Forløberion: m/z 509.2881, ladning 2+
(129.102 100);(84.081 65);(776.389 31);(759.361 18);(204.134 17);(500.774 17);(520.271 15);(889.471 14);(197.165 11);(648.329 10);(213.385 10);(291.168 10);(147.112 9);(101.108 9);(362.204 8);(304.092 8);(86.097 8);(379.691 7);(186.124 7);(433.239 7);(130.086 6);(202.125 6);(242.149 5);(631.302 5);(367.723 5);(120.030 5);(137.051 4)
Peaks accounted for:
147.112  y(1) +K
204.134  y(2) +G
291.168  y(3) +S
362.204  y(4) +A
433.239  y(5) +A
520.271  y(6) +S
648.329  y(7) +Q
776.389  y(8) +Q
889.471  y(9) +I
129.102  y(1)-H2O
130.086  y(1)-NH3
186.124  y(2)-H2O
631.302  y(7)-NH3
759.361  y(8)-NH3
379.691  y(8)-H2O^2
101.108  a(1)
500.774  p-NH3^2
242.149  int(IQ)
84.081  imm K-NH3
86.097  imm L/I
Peptide call: KIQQSAASGK - confident, 99%
Modified residues: none | Theoretical neutral mass: 1016.5615 Da | Cleavages seen: 9 of 9

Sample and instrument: Biological source: Maribacter sp. MAR_2009_72. The sample: strain: MAR_2009_72 (DSM 29384); material: cells; medium: HaHa_100V with 0.3 g/L casamino acids; treatment: galactose; dose: 2 g/L; time: harvest at OD600 0.25. enzyme=trypsin. Note that the data were acquired on Q Exactive HF with HCD fragmentation.